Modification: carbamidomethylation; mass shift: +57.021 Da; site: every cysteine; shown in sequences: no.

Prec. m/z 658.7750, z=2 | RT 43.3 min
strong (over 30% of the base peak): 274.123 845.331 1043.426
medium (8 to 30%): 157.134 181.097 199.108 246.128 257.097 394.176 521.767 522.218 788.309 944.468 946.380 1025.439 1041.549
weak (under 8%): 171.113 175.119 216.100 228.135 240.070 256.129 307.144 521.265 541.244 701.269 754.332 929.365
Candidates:
#1 LCPTGSCFSCK (prob. 0.99)
Mods: only the fixed ones | Chemical formula: C53H85N15O18S3 | Explained intensity: 69% | Bond coverage: 8 of 10 | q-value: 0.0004 | Source protein: Uncharacterized protein (THAPSDRAFT_22734, B8C2W5) | Position in protein: 171-181 | Observed mass: 1315.535 Da | Stretches of unproven order: L1-C2, C10-K11
Fragment ions: 307.144 [y2]; 394.176 [y3]; 541.244 [y4]; 701.269 [y5]; 788.309 [y6]; 845.331 [y7]; 946.380 [y8]; 1043.426 [y9]; 522.218 [y9(2+)]; 274.123 [b2]; 246.128 [a2]; 171.113 [internal-PT-CO]; 181.097 [internal-PT-H2O]; 199.108 [internal-PT]; 256.129 [internal-PTG]

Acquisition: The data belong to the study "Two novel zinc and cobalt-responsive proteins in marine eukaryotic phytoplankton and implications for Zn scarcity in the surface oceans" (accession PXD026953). Sample conditions: organism: Thalassiosira pseudonana; strain: CCMP1335; material: whole cells; treatment: cobalt added (no zinc); time: log phase; medium: EDTA-buffered trace metal seawater medium. Protease: trypsin. Data were collected on Q Exactive.